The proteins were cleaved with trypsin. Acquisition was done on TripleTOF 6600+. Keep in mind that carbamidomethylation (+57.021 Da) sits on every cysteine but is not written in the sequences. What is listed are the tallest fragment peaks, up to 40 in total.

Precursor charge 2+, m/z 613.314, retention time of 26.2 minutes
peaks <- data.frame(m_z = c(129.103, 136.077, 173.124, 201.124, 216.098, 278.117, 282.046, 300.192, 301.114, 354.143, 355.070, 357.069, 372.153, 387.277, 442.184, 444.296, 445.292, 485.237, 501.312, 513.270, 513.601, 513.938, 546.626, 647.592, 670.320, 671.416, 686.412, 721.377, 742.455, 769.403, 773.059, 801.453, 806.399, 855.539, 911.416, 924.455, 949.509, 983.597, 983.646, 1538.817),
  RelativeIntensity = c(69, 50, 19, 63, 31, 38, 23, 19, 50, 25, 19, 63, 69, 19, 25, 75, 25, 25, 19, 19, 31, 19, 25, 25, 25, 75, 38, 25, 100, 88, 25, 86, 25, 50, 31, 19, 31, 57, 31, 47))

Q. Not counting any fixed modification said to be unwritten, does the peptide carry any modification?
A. None.

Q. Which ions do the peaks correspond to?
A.
* 387.277 = y3 +IVR
* 444.296 = y4 +G
* 686.412 = y6 +EI
* 801.453 = y7 +D
* 278.117 = b3 +GGY
* 136.077 = Imm-Y

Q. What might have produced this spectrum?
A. GGYFDEIGIVR
ID confidence: 99%

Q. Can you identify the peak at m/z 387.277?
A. m/z 387.277 is identified as y3, representing the last 3 residues (IVR), charge 1+.

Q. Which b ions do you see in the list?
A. b3.

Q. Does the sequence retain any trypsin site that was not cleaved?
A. None.

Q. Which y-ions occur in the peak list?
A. y3, y4, y6 and y7.